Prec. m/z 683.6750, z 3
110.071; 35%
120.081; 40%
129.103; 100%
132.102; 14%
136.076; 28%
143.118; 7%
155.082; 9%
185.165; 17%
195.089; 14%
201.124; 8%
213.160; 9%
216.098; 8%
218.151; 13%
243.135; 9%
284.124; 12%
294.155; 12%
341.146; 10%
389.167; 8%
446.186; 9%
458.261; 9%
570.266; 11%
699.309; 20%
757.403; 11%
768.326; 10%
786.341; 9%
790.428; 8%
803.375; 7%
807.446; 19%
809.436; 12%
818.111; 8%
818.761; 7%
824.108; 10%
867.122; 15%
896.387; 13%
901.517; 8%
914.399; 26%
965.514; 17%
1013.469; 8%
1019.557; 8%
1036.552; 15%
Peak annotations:
* 120.081 = F immonium
* 110.071 = H immonium
* 914.399 = b8
* 699.309 = b6
* 807.446 = y7
* 965.514 = y9
* 1036.552 = y10
* 195.089 = b2
* 218.151 = y2
* 896.387 = b8-H2O
* 294.155 = b3
* 570.266 = b5
* 768.326 = b7-H2O
* 786.341 = b7
* 201.124 = y2-NH3
* 1013.469 = b9
* 901.517 = y9-CH4SO
* 216.098 = internal-SQ
Suggested sequence: GHVFEESQVAGTPM(ox)FVVKA
Probability correct: 99%
Formula: C92H141N23O28S
Bond coverage: 10 of 18
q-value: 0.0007
Species: Homo sapiens
Measured neutral mass: 2048.003 Da
Stretches of unproven order: G1-H2, F4-E5, G11-T12, P13-V17, K18-A19

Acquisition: Species in the dataset: Escherichia coli and Homo sapiens. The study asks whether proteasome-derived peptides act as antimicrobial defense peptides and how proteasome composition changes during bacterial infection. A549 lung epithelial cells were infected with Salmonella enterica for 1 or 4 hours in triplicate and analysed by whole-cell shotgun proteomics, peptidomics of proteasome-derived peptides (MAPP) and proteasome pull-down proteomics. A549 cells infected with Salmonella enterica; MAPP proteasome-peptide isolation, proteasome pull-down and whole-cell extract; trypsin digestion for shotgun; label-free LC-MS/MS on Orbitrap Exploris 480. Experimental condition: strain: A549; material: cells. The peptides went into the measurement without being digested by a protease. Precursors were fragmented using HCD; instrument: Orbitrap Exploris 480.